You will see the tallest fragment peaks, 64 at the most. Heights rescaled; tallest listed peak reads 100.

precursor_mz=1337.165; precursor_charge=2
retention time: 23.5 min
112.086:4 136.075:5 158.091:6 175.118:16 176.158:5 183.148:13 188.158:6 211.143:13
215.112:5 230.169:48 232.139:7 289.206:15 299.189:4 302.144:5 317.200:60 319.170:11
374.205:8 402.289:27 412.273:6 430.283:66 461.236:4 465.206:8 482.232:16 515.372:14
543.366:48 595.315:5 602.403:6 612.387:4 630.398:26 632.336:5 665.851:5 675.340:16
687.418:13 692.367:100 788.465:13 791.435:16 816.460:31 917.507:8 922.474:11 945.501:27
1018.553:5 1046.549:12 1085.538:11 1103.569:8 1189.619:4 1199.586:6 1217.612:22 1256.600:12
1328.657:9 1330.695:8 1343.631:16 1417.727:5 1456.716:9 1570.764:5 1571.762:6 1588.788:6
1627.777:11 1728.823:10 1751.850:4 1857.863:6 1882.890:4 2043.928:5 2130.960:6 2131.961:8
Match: [+229.1629]-SLLSGEETGNLSGNYMVPIYSGR
ID confidence: 0.99
Not ruled out: nothing close
Elemental formula: C113[13C]4H186N29[15N]O39S | Theoretical neutral mass: 2672.3319 Da | Explained intensity: 97% | Backbone bonds with an ion: 22 of 22 | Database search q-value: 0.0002 | Observed mass: 2672.315 Da | Order not shown by the fragments: none
Fragment annotation:
* 112.086 = immonium R-NH3
* 136.075 = immonium Y
* 158.091 = y(1)-NH3
* 175.118 = y(1)
* 183.148 = internal PI-CO
* 211.143 = internal PI
* 215.112 = y(2)-NH3
* 230.169 = intact tag
* 232.139 = y(2)
* 289.206 = a(1)
* 302.144 = y(3)-NH3
* 317.200 = b(1)
* 319.170 = y(3)
* 374.205 = internal PIY
* 402.289 = a(2)
* 412.273 = b(2)-H2O
* 430.283 = b(2)
* 461.236 = internal PIYS
* 465.206 = y(4)-NH3
* 482.232 = y(4)
* 515.372 = a(3)
* 543.366 = b(3)
* 595.315 = y(5)
* 602.403 = a(4)
* 612.387 = b(4)-H2O
* 630.398 = b(4)
* 675.340 = y(6)-NH3
* 687.418 = b(5)
* 692.367 = y(6)
* 788.465 = a(6)
* 791.435 = y(7)
* 816.460 = b(6)
* 917.507 = a(7)
* 922.474 = y(8)
* 945.501 = b(7)
* 1018.553 = a(8)
* 1046.549 = b(8)
* 1085.538 = y(9)
* 1103.569 = b(9)
* 1189.619 = a(10)
* 1199.586 = y(10)
* 1217.612 = b(10)
* 1256.600 = y(11)
* 1328.657 = precursor-NH3++
* 1330.695 = b(11)
* 1343.631 = y(12)
* 1417.727 = b(12)
* 1456.716 = y(13)
* 1570.764 = y(14)
* 1571.762 = b(14)-NH3
* 1588.788 = b(14)
* 1627.777 = y(15)
* 1728.823 = y(16)
* 1751.850 = b(15)
* 1857.863 = y(17)
* 1882.890 = b(16)
* 2043.928 = y(19)
* 2130.960 = y(20)
* 2131.961 = y(20) isotope

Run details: The peptides come from proteins digested with trypsin. Fragment ions were generated by HCD.